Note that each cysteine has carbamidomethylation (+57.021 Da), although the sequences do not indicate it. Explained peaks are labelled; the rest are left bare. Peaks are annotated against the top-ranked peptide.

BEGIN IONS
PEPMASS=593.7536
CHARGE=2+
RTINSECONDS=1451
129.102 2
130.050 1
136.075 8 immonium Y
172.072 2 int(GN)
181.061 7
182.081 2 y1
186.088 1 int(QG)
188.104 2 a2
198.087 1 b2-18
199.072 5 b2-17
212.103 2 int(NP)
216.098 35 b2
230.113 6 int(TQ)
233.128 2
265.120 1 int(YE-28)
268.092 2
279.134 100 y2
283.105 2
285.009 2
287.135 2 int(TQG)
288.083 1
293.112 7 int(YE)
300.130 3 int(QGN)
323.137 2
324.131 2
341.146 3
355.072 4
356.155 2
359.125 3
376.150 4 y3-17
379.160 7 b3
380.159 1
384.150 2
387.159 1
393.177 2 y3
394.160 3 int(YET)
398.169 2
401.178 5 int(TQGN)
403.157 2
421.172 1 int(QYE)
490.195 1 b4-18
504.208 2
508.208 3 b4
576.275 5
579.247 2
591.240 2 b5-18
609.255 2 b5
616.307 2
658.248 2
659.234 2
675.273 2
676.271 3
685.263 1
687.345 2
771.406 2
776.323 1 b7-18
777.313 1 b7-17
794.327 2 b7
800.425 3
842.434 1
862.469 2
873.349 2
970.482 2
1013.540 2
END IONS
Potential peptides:
1. SQYETQGNPY [0.99]
Calculated mass: 1185.4938 Da; Mass error: -1.0 ppm; Measured neutral mass: 1185.493 Da; Specificity: one end was not made by the enzyme; Stretches of unproven order: S1-Q2, Q6-G7

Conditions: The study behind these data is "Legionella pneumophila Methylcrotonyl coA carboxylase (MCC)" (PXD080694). Organisms in this study: Legionella pneumophila subsp. pneumophila and Legionella pneumophila subsp. pneumophila str. Philadelphia 1. Endogenous methylcrotonyl-CoA carboxylase from Legionella pneumophila was purified by affinity chromatography and resolved by SDS-PAGE. Excised gel bands were analysed by mass spectrometry to confirm the protein components identified in the cryo-EM structure. Sample details: strain: Philadelphia 1 (ATCC 33152); extract: StrepXT affinity purification, SDS-PAGE gel band. Digestion was done with trypsin. Instrument for these spectra: Orbitrap Exploris 240.